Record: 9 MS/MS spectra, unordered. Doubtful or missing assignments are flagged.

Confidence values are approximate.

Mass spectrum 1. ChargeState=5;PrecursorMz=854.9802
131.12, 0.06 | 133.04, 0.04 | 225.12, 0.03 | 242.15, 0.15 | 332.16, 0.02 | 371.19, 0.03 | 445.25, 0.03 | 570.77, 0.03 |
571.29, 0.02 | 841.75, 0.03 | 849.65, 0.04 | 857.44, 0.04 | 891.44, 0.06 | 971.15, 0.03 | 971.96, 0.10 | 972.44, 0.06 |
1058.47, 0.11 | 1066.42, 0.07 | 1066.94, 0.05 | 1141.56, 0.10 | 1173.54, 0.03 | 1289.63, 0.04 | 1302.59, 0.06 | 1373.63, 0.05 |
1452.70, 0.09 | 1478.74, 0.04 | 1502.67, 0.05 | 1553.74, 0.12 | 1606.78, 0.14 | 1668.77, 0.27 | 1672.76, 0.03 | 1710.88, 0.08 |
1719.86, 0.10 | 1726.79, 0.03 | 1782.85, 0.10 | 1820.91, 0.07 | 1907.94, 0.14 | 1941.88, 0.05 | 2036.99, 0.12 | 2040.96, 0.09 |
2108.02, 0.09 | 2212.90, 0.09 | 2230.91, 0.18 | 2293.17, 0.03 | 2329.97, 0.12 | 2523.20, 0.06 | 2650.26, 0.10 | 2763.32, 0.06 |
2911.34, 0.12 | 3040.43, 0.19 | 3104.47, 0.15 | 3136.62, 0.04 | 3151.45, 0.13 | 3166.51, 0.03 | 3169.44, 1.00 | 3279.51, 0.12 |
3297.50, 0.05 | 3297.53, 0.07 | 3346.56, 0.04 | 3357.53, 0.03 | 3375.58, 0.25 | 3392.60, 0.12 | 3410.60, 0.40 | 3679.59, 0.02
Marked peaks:
133.04	immonium C(cam)
891.44	y14 2+
1066.42	b18 2+
1289.63	y10
1452.70	y11
1553.74	y12
1668.77	y13
1941.88	y15
2040.96	y16
2212.90	b19-H2O
2230.91	b19
2329.97	b20
3679.59	y30
Match: AKS(+79.97)PQPPVEEEDEHFDDTVVC(+57.02)LDTYNC(+57.02)DLHFKISR 0.80
Observed mass: 4269.865 Da

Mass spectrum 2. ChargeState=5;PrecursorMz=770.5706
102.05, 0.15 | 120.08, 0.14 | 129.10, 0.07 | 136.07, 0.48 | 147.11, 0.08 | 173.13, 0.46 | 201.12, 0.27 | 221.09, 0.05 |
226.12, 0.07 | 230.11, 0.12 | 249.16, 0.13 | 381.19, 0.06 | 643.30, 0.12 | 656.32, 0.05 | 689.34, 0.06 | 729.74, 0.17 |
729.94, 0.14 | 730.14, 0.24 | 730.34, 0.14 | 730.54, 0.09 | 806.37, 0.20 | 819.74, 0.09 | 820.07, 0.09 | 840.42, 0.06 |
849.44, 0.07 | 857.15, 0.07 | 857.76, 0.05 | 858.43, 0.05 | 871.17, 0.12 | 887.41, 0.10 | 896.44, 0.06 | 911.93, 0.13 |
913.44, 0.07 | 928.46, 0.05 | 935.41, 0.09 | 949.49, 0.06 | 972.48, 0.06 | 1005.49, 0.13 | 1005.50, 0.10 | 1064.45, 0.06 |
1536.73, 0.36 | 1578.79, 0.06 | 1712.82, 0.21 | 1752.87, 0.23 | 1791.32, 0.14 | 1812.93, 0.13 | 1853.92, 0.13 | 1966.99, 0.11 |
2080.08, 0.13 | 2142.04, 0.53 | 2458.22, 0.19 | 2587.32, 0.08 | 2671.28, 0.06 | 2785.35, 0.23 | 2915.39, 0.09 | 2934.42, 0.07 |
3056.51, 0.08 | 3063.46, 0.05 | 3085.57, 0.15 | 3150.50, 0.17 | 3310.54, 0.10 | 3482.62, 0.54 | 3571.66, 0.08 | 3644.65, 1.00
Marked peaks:
102.05	immonium E
129.10	y1-H2O
136.07	immonium Y
147.11	y1
643.30	y12 2+
730.34	b9
913.44	y17 2+
972.48	y9
1712.82	y16
Match: TTPAGSGTGYGSVSWWGLSPALDLQAESPPVDPDSQSK selected as M+3 0.55
Observed mass: 3847.817 Da (M+3 peak)

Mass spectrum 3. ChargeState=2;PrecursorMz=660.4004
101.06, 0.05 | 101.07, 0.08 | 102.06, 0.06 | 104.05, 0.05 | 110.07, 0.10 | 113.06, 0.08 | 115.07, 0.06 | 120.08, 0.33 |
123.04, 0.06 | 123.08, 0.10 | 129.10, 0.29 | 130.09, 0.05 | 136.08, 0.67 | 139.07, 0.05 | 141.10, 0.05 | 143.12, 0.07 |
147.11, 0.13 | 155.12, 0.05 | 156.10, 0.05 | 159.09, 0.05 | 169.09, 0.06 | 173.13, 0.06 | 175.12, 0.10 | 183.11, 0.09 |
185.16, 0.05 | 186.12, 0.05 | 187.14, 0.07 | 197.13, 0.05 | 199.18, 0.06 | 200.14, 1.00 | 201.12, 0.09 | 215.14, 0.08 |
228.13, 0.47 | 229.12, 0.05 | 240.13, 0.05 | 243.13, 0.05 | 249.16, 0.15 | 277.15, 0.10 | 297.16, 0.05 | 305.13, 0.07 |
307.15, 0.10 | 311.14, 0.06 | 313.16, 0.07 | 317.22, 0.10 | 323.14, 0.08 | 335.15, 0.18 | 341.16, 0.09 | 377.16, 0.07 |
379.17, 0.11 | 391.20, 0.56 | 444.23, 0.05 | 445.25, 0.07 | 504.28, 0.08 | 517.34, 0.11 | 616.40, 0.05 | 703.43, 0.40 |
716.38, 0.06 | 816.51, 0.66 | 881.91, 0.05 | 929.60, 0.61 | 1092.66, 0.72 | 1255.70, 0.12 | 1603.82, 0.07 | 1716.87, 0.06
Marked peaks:
129.10	y1-H2O
130.09	y1-NH3
136.08	immonium Y
147.11	y1
173.13	int. IS-CO
183.11	int. IS-H2O
200.14	a2
201.12	int. IS
228.13	b2
249.16	int. LY-CO
277.15	int. LY
317.22	y3
391.20	b3
504.28	b4
616.40	y5
703.43	y6
816.51	y7
929.60	y8
1092.66	y9
Match: NLYIISVK(+72.02)GIK 0.75
Observed mass: 1318.786 Da

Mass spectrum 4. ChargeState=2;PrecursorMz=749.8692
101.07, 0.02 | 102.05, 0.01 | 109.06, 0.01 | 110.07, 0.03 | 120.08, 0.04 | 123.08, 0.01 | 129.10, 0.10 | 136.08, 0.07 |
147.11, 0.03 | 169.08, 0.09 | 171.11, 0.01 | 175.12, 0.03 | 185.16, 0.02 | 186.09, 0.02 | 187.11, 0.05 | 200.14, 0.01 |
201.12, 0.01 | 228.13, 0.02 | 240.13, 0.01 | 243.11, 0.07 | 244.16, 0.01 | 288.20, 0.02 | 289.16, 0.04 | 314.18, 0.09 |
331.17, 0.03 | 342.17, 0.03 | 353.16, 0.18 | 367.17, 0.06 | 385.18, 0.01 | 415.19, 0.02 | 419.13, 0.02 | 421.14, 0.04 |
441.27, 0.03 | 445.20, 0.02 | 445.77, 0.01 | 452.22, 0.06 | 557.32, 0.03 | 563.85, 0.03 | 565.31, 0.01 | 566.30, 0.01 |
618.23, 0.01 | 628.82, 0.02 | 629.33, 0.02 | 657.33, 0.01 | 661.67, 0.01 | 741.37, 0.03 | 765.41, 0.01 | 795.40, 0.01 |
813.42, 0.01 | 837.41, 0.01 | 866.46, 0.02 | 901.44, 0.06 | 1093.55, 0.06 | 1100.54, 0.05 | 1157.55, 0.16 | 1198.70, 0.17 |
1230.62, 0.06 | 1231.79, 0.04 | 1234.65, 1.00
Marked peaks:
136.08	immonium Y
175.12	y1
186.09	b3
243.11	b4
289.16	y3
314.18	a5
342.17	b5
452.22	y4
565.31	y5
628.82	y11 2+
657.33	y12 2+
765.41	y6
866.46	y7
1100.54	y9
1157.55	y10
Match: GGAGVGSM(+15.99)TK(+72.02)IYGGR 0.75
Observed mass: 1497.724 Da

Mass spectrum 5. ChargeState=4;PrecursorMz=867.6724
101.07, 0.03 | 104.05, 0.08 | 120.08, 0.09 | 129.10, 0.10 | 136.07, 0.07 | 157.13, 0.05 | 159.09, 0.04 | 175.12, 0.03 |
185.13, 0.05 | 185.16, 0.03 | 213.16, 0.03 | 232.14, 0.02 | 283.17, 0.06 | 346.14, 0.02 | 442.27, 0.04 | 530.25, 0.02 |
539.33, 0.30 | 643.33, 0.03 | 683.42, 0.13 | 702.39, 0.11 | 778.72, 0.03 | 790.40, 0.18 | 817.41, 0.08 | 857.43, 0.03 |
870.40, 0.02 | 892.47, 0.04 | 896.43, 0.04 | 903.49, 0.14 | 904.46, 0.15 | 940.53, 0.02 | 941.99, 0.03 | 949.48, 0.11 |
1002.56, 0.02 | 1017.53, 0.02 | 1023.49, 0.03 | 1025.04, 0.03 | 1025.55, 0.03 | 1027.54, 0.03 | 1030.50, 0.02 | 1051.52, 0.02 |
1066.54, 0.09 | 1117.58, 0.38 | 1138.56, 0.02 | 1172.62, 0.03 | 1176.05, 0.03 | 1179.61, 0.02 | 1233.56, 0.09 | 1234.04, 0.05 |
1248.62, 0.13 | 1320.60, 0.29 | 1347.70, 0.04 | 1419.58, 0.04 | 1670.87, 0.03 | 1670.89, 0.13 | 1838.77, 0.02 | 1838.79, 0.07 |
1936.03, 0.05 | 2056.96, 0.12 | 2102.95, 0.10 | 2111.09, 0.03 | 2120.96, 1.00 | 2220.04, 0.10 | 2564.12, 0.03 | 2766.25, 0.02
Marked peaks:
104.05	immonium M
120.08	immonium F
136.07	immonium Y
157.13	int. AI-CO
175.12	y1
185.13	int. AI
185.16	int. IV-CO
213.16	int. IV
232.14	y2
346.14	int. VDM
442.27	y4
539.33	y5
702.39	y6
790.40	b8
817.41	y7
903.49	b9
904.46	y8
1002.56	b10
1051.52	y9
1117.58	b11
1138.56	y10
1176.05	y20 2+
1233.56	y21 2+
1248.62	b12
1347.70	b13
2056.96	y18-CH4SO
2102.95	y18-H2O
2120.96	y18
2220.04	y19
2766.25	b25
Match: FLKSGDAAIVDMVPGK(+68.03)PM(+15.99)C(+57.02)VESFSDYPPLGR 0.50; alternatively FLKSGDAAIVDMVP(+15.99)GK(+68.03)PMC(+57.02)VESFSDYPPLGR 0.15
Same sequence; the site is what is uncertain.
Observed mass: 3466.660 Da

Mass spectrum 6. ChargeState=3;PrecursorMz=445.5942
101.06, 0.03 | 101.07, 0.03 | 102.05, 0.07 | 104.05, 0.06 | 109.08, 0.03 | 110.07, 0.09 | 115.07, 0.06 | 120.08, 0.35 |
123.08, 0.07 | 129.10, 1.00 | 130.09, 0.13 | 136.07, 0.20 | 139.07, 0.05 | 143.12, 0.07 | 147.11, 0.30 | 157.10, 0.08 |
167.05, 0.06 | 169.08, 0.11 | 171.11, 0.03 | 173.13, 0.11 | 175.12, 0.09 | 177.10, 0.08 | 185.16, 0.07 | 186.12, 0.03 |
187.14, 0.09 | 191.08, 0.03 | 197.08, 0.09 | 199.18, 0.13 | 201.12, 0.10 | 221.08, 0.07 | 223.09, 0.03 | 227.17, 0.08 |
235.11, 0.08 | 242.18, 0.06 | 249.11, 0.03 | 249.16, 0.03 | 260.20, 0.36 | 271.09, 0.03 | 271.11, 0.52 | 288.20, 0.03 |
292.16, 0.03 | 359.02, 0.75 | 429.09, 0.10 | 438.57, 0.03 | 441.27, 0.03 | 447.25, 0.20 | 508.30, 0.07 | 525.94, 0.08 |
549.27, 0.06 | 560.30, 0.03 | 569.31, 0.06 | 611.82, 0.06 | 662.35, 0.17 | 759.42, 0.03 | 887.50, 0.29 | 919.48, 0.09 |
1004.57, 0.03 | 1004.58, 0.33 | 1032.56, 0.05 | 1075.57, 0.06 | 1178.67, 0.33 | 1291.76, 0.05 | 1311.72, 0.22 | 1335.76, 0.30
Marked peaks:
129.10	a1
130.09	y1-NH3
136.07	immonium Y
147.11	y1
157.10	b1
242.18	y2-H2O
260.20	y2
292.16	a2
508.30	y9 2+
759.42	y7
887.50	y8
1075.57	b9
1178.67	y10
Match: (+43.01)-IYKKGDIVDIK 0.80
Observed mass: 1333.761 Da

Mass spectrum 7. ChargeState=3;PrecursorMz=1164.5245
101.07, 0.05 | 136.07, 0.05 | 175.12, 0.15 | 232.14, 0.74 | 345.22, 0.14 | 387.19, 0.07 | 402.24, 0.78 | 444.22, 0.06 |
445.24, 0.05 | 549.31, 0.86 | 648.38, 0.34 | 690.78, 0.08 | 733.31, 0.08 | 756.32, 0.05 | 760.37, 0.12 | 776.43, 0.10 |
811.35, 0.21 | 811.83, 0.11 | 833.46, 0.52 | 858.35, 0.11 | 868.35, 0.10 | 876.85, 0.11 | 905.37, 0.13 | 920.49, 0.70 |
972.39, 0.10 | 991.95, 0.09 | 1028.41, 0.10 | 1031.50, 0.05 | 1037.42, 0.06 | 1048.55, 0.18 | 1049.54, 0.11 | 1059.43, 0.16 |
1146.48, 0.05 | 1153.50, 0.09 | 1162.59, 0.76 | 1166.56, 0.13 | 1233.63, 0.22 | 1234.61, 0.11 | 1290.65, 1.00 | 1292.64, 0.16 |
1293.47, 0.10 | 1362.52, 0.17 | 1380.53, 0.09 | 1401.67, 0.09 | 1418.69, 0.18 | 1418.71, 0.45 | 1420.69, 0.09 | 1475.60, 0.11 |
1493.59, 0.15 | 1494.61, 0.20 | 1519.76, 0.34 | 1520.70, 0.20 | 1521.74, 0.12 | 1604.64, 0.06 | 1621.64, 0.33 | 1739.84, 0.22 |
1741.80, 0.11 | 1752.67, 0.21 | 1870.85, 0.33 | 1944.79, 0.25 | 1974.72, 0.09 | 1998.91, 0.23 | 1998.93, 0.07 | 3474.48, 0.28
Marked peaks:
101.07	immonium Q
136.07	immonium Y
175.12	y1
232.14	y2
345.22	y3
387.19	b4
402.24	y4
549.31	y5
648.38	y6
690.78	b12 2+
760.37	y15 2+
776.43	y7
811.35	b14 2+
833.46	y8
858.35	b7
868.35	b15-NH3 2+
876.85	b15 2+
905.37	b16 2+
920.49	y9
1028.41	b18-H2O 2+
1037.42	b18 2+
1048.55	y10
1059.43	b9
1146.48	b10
1162.59	y11
1233.63	y12
1290.65	y13
1362.52	b12-H2O
1380.53	b12
1401.67	y14-NH3
1418.71	y14
1475.60	b13-H2O
1519.76	y15
1604.64	b14-NH3
1739.84	y17
1870.85	y18
1998.93	y19
Match: LGTDK(+68.03)C(+57.02)DNSSM(+15.99)SLQMGYTQGANQSGQVFGLGR 0.85
Calculated monoisotopic mass: 3490.5552 Da
Observed mass: 3490.552 Da

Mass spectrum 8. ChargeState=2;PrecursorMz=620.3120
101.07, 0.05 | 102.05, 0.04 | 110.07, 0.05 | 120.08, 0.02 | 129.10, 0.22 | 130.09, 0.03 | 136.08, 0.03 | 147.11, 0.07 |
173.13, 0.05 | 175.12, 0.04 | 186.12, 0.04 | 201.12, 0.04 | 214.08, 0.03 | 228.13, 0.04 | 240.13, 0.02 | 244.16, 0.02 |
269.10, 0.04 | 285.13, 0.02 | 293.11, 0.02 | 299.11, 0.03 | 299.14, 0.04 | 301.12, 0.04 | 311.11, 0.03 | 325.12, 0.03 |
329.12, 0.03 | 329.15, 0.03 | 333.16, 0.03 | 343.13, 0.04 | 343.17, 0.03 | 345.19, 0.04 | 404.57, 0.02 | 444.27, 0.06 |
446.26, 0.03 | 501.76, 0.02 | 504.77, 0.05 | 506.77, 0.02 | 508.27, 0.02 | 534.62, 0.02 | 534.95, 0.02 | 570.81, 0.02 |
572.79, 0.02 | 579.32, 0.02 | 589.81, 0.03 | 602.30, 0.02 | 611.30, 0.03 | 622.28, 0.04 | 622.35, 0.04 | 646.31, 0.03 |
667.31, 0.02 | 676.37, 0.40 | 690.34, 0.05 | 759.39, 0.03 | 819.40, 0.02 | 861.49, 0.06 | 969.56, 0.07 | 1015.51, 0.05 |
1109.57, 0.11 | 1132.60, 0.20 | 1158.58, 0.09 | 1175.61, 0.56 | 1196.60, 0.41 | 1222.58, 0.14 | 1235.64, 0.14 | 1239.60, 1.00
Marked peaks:
101.07	immonium Q
136.08	immonium Y
214.08	b2-H2O
504.77	y8 2+
579.32	y4
611.30	precursor-H2O 2+
676.37	y5
861.49	y7
1109.57	y9
1239.60	precursor
Match: (+43.01)-STM(+15.99)GKPQRLY 0.40
Observed mass: 1238.609 Da

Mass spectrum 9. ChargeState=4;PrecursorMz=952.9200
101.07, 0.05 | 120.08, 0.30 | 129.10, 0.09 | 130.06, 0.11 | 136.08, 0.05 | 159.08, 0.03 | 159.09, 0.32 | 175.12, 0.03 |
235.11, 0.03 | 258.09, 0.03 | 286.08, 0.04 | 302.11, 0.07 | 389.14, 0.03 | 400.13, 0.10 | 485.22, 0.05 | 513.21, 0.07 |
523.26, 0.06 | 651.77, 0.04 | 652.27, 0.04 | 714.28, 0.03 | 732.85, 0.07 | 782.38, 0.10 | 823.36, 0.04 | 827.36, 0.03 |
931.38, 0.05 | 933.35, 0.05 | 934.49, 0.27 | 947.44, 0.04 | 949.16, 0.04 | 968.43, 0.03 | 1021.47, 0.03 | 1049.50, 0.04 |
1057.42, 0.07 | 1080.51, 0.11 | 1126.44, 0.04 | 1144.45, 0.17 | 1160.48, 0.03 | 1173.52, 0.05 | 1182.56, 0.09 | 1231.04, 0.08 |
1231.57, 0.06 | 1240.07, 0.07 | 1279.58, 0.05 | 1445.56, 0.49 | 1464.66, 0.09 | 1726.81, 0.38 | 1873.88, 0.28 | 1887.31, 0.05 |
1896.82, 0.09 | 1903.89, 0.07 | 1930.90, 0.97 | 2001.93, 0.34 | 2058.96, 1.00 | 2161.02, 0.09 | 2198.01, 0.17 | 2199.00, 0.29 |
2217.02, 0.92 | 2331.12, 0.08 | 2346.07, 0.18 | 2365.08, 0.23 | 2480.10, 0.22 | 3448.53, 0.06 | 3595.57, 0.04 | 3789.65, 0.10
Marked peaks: nothing assigned
Match: no peptide assigned
Observed mass: 3807.651 Da

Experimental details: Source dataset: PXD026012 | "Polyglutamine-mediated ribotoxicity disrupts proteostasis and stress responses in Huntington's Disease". Organisms in this study: Homo sapiens and Mus musculus. The study asks how polyglutamine-expanded huntingtin disrupts translation, leading to ribosome pausing, collisions and eIF5A depletion in Huntington's disease models. Proteomics was done on isolated polysomes, including RNase-digested polysomes, and on detergent-resistant aggregate fractions from HD mouse brain and cultured cells. Peptides were produced with trypsin as the protease. Charge deconvolution was applied to those fragments whose charge was readable.